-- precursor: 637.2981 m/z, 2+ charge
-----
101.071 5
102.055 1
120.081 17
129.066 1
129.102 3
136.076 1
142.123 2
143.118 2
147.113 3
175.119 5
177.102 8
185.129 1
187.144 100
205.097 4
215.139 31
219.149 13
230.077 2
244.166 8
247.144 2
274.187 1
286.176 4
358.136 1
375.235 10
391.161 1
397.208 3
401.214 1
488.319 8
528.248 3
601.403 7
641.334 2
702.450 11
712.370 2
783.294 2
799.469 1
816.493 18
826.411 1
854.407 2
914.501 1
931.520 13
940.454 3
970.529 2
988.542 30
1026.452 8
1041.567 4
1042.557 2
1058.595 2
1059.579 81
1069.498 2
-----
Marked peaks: 147.113 = y1 +K | 397.208 = y3 +SY | 528.248 = y4 +M | 641.334 = y5 +L | 712.370 = y6 +A | 826.411 = y7 +N | 940.454 = y8 +N | 1069.498 = y9 +E | 205.097 = b2 +GF | 129.102 = y1-H2O | 177.102 = a2 | 102.055 = imm(E) | 120.081 = imm(F) | 136.076 = imm(Y)
Proposed sequence: GFENNALMSYK (prob. 0.90)
Modified residues: none
Molecular formula: C56H84N14O18S
Monoisotopic mass: 1272.5809 Da
Error: +0.6 ppm
Explained intensity: 12%
Bond coverage: 8 of 10
From protein: Uncharacterized protein (NVIE_001500, A0A060HFG1)
Residues: 119-129
Organism: Nitrososphaera viennensis
Residues whose order the peaks leave open: G1-F2, S9-Y10

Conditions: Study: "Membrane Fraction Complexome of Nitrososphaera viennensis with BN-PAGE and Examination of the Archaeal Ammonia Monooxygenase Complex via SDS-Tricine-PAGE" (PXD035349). Sample source (organism): Nitrososphaera viennensis EN76. The study characterises the membrane protein complexes of the ammonia-oxidizing archaeon Nitrososphaera viennensis to determine the subunit composition of the ammonia monooxygenase (AMO) complex. Membrane proteins from bioreactor-grown cells were separated by blue native PAGE, and gel bands were analysed by proteomics. The main AMO band was further resolved by SDS-Tricine-PAGE, and an AmoC band was digested with trypsin, chymotrypsin or GluC to distinguish AmoC homologs. Sample conditions: strain: EN76; material: membrane fraction; medium: freshwater medium with ammonium chloride and pyruvate; setting: continuous bioreactor culture; extract: n-dodecyl-beta-D-maltoside solubilised membrane proteins, gel bands. The enzyme used for digestion was trypsin. Acquisition instrument: Q Exactive HF. The peak lists were processed by MaxQuant, which moves fragments of known charge to their 1+ m/z.